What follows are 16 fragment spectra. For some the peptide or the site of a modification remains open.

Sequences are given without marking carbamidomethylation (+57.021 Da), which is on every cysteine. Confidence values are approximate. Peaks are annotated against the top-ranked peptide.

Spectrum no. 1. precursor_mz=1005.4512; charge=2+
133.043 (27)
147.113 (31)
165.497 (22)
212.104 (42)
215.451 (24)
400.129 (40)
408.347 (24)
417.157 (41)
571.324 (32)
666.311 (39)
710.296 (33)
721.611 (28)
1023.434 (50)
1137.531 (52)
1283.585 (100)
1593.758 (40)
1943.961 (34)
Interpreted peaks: y1 at 147.11, y6 at 666.31, y9 at 1023.43, y11 at 1283.59, y14 at 1593.76, b3 at 417.16, b3-NH3 at 400.13, b6-NH3 at 710.30, int PN at 212.10, int PNVFI at 571.32, imm(C(cam)) at 133.04
Suggested sequence: QQCPNVFINQDGFDAEK (confidence 90%)
Bonds covered: 5 of 16; Organism: Trichoplusia ni

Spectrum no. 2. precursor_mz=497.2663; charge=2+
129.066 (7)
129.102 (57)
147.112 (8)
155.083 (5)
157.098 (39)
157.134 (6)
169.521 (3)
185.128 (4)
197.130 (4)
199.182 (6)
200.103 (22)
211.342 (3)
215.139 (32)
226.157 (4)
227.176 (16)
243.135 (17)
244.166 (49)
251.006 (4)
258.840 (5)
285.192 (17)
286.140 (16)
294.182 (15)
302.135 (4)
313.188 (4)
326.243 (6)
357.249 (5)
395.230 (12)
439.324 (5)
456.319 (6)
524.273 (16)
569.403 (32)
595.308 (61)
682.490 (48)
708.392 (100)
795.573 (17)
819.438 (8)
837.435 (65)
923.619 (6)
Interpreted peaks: y1 at 147.11, y5 at 595.31, y6 at 708.39, y7 at 837.44, b2 at 157.10, b3 at 286.14, a2 at 129.10, int EL-CO at 215.14, int EL at 243.14
Suggested sequence: GVELGYIDK (confidence 75%)

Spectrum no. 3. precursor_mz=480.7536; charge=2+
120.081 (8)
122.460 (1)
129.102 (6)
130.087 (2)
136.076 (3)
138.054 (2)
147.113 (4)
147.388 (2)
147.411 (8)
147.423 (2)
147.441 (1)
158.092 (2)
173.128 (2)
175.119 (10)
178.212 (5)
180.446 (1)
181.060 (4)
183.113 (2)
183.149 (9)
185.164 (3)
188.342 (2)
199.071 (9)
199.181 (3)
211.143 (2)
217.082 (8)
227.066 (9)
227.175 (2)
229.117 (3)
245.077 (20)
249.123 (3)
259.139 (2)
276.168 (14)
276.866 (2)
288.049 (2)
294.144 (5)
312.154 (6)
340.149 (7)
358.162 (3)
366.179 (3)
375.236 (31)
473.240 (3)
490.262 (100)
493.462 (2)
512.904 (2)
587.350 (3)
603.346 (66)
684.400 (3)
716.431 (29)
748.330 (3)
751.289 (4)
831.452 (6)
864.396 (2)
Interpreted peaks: y1 at 175.12, y2 at 276.17, y3 at 375.24, y4 at 490.26, y5 at 603.35, y6 at 716.43, y7 at 831.45, b2 at 245.08, b3 at 358.16, y1-NH3 at 158.09, y2-NH3 at 259.14, y4-NH3 at 473.24, b2-H2O at 227.07, b3-H2O at 340.15, a2 at 217.08, int LL-CO at 199.18, int LL at 227.18, int DL at 229.12
Suggested sequence: EDLLDVTR (confidence 98%)
Bonds covered: 7 of 7; Organism: Trichoplusia ni

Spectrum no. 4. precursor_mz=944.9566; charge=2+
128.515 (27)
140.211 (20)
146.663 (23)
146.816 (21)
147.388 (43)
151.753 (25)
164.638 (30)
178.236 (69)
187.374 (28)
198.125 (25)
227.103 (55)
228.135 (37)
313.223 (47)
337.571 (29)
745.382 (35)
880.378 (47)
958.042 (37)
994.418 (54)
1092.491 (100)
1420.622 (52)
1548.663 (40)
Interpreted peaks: no assignments
Suggested sequence: unknown

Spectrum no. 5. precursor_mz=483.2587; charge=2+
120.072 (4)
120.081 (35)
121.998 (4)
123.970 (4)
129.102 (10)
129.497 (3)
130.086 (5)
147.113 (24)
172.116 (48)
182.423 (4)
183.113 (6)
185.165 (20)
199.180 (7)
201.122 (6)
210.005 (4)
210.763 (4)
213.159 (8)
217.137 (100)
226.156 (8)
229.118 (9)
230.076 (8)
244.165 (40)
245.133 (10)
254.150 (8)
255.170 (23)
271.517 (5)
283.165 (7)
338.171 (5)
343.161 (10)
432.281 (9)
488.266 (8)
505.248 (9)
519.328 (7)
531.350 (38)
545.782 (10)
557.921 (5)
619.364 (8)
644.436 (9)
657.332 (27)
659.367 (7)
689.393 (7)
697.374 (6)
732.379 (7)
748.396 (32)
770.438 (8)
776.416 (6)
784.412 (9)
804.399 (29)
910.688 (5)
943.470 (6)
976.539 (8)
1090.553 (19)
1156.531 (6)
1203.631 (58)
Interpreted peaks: no assignments
Suggested sequence: no peptide assigned

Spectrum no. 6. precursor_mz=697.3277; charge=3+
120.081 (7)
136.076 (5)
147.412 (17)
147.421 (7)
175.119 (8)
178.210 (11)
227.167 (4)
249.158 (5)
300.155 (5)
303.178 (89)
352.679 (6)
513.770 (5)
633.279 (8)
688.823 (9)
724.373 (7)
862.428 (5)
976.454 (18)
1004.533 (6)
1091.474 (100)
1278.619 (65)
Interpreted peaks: no assignments
Suggested sequence: unassigned

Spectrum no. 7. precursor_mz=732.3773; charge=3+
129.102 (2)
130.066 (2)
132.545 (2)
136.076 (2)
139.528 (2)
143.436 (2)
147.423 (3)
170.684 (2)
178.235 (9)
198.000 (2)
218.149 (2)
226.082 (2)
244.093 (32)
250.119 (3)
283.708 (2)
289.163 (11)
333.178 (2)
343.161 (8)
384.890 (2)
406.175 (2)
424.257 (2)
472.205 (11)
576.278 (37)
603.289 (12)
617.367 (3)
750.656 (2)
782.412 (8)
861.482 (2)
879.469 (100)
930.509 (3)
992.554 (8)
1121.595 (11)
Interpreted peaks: no assignments
Suggested sequence: no peptide assigned

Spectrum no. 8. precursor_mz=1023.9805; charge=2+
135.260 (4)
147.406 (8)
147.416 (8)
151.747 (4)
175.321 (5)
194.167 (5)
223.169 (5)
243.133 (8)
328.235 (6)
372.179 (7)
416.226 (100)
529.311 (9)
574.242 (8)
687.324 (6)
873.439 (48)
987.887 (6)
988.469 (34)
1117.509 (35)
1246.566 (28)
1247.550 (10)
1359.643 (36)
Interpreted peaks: no assignments
Suggested sequence: unidentified

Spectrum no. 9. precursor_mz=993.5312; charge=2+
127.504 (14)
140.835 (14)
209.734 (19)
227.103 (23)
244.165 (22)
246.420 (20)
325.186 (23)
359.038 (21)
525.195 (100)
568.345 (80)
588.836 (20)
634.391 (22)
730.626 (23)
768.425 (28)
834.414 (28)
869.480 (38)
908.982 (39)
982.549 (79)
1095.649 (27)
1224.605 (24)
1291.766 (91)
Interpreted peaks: no assignments
Suggested sequence: no reliable match

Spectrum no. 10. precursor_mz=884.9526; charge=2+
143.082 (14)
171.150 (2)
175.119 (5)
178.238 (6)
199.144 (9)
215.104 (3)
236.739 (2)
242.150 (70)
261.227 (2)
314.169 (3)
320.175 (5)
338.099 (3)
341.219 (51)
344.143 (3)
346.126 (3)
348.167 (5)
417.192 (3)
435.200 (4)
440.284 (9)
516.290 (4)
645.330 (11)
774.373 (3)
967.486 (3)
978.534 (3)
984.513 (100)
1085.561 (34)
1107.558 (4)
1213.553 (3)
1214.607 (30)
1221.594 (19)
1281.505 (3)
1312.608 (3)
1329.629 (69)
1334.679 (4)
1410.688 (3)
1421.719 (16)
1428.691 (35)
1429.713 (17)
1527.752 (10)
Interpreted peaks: no assignments
Suggested sequence: unknown

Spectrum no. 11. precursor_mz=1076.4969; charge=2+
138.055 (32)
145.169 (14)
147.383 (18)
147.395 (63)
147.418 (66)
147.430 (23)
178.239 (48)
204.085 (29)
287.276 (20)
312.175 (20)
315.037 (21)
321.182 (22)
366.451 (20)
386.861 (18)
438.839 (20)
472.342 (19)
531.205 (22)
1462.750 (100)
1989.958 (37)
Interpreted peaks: no assignments
Suggested sequence: unknown

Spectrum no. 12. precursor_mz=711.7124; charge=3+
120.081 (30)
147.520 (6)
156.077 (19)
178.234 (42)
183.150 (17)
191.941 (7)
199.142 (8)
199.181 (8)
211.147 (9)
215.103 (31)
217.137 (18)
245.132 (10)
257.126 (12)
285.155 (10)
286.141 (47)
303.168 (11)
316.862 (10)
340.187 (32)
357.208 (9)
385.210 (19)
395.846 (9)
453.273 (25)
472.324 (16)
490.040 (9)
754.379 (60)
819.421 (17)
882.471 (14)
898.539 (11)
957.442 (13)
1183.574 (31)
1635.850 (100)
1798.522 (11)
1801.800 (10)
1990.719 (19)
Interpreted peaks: no assignments
Suggested sequence: no confident match

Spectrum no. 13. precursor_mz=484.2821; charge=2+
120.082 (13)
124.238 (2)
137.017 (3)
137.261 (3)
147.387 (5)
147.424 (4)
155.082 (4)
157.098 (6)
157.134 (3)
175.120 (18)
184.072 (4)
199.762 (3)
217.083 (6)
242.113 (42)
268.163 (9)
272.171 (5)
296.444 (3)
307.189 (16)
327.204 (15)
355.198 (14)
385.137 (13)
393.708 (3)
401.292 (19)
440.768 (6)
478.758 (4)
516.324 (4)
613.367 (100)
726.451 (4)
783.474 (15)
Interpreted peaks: no assignments
Suggested sequence: no reliable match

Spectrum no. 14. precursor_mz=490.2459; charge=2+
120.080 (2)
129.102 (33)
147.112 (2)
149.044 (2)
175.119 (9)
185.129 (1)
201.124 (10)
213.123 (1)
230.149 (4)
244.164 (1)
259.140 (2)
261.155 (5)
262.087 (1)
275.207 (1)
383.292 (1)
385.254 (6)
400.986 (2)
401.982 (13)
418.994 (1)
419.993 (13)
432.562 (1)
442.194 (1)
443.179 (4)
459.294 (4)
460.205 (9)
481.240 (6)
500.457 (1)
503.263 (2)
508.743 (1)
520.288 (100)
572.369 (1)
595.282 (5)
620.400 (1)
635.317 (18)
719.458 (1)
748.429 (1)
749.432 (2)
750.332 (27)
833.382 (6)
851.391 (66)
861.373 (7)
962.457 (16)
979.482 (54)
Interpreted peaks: y1 at 175.12, y4 at 520.29, y5 at 635.32, y6 at 750.33, y7 at 851.39, b2 at 230.15, b4 at 460.21, y2-NH3 at 259.14, y4-NH3 at 503.26, y7-H2O at 833.38, b2-NH3 at 213.12, b4-H2O at 442.19, b4-NH3 at 443.18, p-H2O 2+ at 481.24, p at 979.48, imm(F) at 120.08
Suggested sequence: KTDDPFTR (confidence 95%)
Bonds covered: 5 of 7; Organism: Trichoplusia ni

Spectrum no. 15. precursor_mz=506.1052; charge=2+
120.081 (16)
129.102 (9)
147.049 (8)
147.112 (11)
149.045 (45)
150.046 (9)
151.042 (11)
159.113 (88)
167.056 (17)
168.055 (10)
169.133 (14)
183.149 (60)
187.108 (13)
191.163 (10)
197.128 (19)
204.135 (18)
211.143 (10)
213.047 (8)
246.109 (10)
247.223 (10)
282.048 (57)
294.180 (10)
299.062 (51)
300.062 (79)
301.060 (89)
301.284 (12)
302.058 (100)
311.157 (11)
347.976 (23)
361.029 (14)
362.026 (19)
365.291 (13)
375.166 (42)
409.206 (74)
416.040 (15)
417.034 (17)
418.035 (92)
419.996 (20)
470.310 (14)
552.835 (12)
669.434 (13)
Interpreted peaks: no assignments
Suggested sequence: unknown

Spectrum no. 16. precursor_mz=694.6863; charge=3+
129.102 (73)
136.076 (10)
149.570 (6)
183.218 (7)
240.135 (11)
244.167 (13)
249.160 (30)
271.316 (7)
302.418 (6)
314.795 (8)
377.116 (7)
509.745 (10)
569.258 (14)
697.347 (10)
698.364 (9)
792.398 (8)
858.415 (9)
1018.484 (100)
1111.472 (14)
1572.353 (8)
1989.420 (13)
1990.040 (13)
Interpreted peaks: y2 at 244.17, y7 at 792.40, y9 at 1018.48, y9 2+ at 509.75, b2 at 240.14, y1-H2O at 129.10, int PEDNL at 569.26
Suggested sequence: [-17.0265]-QKKPEDNLKPEGSFEQPK (confidence 60%)

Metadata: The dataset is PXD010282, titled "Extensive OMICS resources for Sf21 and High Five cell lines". Species in the dataset: Spodoptera frugiperda and Trichoplusia ni. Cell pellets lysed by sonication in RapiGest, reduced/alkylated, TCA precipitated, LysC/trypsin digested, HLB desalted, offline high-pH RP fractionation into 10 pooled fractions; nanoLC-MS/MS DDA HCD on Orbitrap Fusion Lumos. Proteolysis: trypsin. Charge deconvolution was applied to those fragments whose charge was readable.